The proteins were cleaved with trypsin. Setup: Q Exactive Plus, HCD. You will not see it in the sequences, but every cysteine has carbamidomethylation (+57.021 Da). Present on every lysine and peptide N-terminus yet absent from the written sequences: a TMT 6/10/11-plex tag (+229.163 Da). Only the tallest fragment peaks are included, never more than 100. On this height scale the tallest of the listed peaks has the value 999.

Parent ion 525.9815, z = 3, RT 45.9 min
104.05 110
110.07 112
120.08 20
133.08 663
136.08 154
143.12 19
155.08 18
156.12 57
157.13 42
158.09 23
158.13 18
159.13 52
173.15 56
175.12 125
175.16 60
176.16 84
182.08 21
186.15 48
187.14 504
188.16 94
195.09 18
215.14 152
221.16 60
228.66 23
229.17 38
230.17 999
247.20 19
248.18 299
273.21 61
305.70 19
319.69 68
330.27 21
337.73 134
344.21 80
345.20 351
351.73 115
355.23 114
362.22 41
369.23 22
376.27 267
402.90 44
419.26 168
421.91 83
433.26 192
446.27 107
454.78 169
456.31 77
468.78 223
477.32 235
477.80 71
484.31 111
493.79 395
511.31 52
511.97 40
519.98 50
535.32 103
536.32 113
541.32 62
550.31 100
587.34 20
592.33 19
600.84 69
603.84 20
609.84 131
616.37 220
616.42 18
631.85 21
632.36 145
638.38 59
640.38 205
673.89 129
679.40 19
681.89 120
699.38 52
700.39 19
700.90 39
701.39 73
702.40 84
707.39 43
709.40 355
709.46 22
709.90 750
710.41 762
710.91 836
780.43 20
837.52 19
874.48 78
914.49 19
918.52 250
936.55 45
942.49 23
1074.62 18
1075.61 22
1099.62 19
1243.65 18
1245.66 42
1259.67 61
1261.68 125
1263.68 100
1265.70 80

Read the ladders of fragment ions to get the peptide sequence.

The precursor has m/z 525.9815 and charge 3+, which gives a neutral mass of 1574.923 Da.

y-ion ladder, read starting at the C-terminus, from H2O plus a proton (19.018):
y1 376.27: +357.25 = K(+229.16)
y2 477.32: +101.05 = T
y3 640.38: +163.06 = Y
y5 874.48: +234.10 = a gap, perhaps A + Y, or F + S, or H + P
MH+ minus the last y ion: 701.45 = a gap, perhaps D + K(+229.16), after taking off the terminal +229.16

b series (read from the N-terminus; start 1.007, a proton):
b1 345.20: +344.19 = D with the terminal +229.16
b? 936.55: +591.35 = unidentified residues
b? 1099.62: +163.07 = Y
Delta (MH+ - H2O - last b): 458.30 = a gap, perhaps K(+229.16) + T

Between the cleavages of b 345.20 and y 874.48, by the precursor mass: 357.26 = K(+229.16)

From these steps alone: DK[234.10 Da]YTK.

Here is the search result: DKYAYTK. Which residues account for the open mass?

234.10: YA, 234.100 by calculation
The whole peptide comes to 1574.928 Da, against 1574.923 measured.

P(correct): 0.99
Fragment annotation: {"230.17": "whole tag", "345.20": "b1", "376.27": "y1", "477.32": "y2", "468.78": "b4++", "616.37": "y6++", "640.38": "y3", "433.26": "b3++", "136.08": "Y immonium", "351.73": "b2++", "550.31": "b5++", "874.48": "y5", "600.84": "b6++", "519.98": "precursor-H2O+++", "936.55": "b4", "837.52": "a3", "592.33": "b6-NH3++", "1099.62": "b5"}